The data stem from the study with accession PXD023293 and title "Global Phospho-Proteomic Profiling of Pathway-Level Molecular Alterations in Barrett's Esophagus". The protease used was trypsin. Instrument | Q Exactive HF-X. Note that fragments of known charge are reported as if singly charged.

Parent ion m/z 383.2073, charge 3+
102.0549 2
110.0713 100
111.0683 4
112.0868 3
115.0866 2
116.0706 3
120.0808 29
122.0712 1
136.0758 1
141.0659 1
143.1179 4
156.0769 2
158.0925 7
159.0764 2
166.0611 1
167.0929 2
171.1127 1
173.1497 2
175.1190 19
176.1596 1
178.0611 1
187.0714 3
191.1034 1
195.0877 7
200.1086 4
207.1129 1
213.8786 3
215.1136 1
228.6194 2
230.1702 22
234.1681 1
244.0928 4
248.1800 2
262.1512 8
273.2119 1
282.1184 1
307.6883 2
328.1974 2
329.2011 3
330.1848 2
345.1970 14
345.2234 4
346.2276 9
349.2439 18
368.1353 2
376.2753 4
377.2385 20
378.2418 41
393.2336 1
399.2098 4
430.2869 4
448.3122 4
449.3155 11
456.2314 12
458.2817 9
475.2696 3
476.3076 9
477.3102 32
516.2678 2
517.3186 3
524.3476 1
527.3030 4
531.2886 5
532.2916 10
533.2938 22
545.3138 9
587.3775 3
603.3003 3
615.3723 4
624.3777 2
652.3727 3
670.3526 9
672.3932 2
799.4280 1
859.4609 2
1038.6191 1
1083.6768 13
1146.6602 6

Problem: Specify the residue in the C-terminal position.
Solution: Arginine [R].

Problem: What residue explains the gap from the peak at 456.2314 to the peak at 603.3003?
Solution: The gap is 147.0689, which matches phenylalanine (F), residue mass 147.0684.

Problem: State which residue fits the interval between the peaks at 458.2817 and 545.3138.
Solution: They sit 87.0321 apart, and that matches serine (S) (residue mass 87.0320).

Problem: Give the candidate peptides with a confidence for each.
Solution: [TMT6plex]-DLSFGHSR
Confidence: 99%

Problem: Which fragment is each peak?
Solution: 175.1190 = y1, 262.1512 = y2, 399.2098 = y3, 200.1086 = y3++, 456.2314 = y4, 228.6194 = y4++, 603.3003 = y5, 345.1970 = b1, 458.2817 = b2, 545.3138 = b3, 158.0925 = y1-NH3, 191.1034 = y3-H2O++, 527.3030 = b3-H2O, 430.2869 = a2, 517.3186 = a3, 167.0929 = internal-GH-CO, 195.0877 = internal-GH, 282.1184 = internal-GHS, 110.0713 = immonium H, 112.0868 = immonium R-NH3, 120.0808 = immonium F, 230.1702 = tag ion

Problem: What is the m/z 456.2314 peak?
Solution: m/z 456.2314 is labelled y4, which refers to the last 4 residues (GHSR), charge 1+.